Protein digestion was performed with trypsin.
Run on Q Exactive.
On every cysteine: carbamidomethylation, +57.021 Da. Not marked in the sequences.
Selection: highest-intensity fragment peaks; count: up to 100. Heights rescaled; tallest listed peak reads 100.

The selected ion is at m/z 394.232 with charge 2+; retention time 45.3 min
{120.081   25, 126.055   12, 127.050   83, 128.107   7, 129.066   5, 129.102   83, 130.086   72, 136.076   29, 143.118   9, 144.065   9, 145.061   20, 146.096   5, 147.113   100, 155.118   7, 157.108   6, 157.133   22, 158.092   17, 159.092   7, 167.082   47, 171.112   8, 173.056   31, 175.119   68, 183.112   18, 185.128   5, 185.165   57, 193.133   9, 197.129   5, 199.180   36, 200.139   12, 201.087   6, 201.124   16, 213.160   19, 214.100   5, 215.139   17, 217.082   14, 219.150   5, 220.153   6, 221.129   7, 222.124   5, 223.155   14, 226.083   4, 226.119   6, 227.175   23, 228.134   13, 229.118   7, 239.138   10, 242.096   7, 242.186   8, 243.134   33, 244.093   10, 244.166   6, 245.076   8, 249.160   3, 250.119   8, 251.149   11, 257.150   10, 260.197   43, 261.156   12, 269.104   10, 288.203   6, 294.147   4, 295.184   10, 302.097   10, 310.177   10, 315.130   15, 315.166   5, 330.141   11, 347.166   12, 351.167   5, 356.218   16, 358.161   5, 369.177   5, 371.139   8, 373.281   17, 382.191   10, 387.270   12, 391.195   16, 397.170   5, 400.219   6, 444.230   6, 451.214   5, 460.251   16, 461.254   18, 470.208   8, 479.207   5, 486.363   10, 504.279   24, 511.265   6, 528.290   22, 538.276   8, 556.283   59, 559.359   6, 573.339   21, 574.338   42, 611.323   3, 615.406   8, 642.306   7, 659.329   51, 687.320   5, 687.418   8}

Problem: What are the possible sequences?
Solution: GDELLIK
Match confidence: 0.95

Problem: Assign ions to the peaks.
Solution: y1-H2O = 129.102; y1-NH3 = 130.086; a2 = 145.061; y1 = 147.113; b2 = 173.056; y2-H2O = 242.186; y2 = 260.197; b3 = 302.097; y3 = 373.281; b4-H2O = 397.170; y4 = 486.363; y5 = 615.406

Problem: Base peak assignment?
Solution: m/z 147.113 = y1; the last residue (K), charge 1+.

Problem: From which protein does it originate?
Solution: HEAT repeat domain-containing protein (TDE_1319, Q73N37), residues 301 to 307.